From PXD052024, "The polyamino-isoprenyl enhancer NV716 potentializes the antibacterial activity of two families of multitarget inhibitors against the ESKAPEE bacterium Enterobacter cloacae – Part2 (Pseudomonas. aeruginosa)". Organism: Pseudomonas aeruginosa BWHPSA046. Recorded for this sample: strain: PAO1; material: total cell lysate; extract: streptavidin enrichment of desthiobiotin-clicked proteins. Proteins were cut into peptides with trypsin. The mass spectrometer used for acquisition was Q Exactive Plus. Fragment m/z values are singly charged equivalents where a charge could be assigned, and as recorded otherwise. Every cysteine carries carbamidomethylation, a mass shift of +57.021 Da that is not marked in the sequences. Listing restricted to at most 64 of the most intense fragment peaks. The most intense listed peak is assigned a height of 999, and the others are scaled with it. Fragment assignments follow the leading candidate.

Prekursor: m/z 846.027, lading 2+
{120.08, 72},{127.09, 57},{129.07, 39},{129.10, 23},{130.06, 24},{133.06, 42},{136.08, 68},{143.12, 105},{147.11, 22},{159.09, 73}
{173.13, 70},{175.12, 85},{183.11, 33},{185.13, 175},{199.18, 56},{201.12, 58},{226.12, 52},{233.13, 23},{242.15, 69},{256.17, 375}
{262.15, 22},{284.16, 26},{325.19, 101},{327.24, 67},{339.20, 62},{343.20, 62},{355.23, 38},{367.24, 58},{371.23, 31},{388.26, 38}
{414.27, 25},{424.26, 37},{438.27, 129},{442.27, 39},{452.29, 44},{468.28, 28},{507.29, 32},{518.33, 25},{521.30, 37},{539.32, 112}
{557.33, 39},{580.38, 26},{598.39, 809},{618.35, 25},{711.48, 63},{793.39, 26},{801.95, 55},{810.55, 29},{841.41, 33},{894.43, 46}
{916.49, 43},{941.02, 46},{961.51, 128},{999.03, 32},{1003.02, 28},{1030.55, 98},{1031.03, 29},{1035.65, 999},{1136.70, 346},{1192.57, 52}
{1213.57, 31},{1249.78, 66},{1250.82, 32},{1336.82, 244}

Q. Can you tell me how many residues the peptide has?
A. Residue count: 16.

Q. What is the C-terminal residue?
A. Residue: lysine (K).

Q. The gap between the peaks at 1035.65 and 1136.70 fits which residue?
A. gap=101.05; residue=threonine (T); residue mass=101.05

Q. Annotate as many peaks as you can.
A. 147.11 = y1 | 388.26 = y3 | 598.39 = y5 | 711.48 = y6 | 810.55 = y7 | 1035.65 = y9 | 518.33 = y9^2 | 1136.70 = y10 | 1249.78 = y11 | 1336.82 = y12 | 185.13 = b2 | 256.17 = b3 | 355.23 = b4 | 442.27 = b5 | 129.10 = y1-H2O | 371.23 = y3-NH3 | 424.26 = b5-H2O | 327.24 = a4 | 414.27 = a5 | 173.13 = internal SL-CO | 183.11 = internal SL-H2O | 201.12 = internal SL | 226.12 = internal PQ | 242.15 = internal LQ | 325.19 = internal PQV | 339.20 = internal PLQ | 438.27 = internal PQVI

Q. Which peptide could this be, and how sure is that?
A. LAAVSLTPQVIPLQLK - almost certain, 99%

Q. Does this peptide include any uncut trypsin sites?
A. None present.

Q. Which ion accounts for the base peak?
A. m/z 1035.65: y9, the last 9 residues (PQVIPLQLK), charge 1+.

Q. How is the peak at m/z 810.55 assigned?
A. m/z 810.55 is identified as y7, representing the last 7 residues (VIPLQLK), charge 1+.